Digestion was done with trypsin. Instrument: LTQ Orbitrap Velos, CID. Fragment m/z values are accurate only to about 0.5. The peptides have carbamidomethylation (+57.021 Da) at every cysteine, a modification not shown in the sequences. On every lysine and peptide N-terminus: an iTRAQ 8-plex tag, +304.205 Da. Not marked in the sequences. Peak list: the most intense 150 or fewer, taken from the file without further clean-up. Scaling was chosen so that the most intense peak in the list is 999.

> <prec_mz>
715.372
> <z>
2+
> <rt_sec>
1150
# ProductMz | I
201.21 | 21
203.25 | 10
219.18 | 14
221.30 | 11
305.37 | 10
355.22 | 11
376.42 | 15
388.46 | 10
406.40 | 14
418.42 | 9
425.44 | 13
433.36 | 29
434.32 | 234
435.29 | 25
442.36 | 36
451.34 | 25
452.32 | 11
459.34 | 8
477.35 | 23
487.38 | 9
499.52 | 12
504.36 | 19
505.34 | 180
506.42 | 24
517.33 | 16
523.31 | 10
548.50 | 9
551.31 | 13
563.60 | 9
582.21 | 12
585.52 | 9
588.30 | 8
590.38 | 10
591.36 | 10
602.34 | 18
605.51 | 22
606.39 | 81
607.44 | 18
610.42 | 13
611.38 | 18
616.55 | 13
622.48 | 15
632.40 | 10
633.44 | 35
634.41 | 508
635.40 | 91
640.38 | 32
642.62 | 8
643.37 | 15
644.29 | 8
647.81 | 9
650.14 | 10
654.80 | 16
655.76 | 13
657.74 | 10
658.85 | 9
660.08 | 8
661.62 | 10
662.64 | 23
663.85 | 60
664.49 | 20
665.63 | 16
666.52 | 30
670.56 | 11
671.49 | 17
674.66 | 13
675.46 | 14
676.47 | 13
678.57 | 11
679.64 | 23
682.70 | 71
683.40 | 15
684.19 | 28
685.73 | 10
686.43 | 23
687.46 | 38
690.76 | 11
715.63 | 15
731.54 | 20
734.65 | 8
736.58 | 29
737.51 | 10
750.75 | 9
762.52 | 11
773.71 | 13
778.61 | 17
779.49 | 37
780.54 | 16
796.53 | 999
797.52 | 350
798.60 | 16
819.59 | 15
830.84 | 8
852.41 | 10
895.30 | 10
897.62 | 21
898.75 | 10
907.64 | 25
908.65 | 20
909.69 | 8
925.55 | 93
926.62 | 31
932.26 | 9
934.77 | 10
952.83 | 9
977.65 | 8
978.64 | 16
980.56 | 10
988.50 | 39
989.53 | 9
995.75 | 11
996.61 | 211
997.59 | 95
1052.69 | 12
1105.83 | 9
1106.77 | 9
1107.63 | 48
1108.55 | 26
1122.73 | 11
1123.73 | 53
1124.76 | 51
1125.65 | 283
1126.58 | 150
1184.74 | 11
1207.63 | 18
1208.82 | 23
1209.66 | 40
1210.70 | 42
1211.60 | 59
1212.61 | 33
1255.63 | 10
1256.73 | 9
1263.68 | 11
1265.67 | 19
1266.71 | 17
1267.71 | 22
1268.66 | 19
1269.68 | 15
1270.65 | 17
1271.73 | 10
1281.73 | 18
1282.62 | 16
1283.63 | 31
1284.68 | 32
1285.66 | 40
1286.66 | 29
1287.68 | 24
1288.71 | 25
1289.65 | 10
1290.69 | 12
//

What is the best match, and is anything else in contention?
EAEPPCPVAR
Estimated probability: 0.99

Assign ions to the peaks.
ion	m/z
y4	442.36
y7	796.53
y8	925.55
y9	996.61
b1	434.32
b2	505.34
b3	634.41
b4	731.54
b6	988.50
y7-NH3	779.49
a2	477.35
a3	606.39
b1 M+1	435.29
b2 M+1	506.42
b3 M+1	635.40
y7-NH3 M+1	780.54
y7 M+1	797.52
y8 M+1	926.62
b6 M+1	989.53
y9 M+1	997.59

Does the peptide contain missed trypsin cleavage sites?
Zero.

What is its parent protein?
Opioid growth factor receptor (Ogfr, Q9QXY4, Rattus norvegicus), residues 411 to 420.

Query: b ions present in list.
b1, b2, b3, b4 and b6.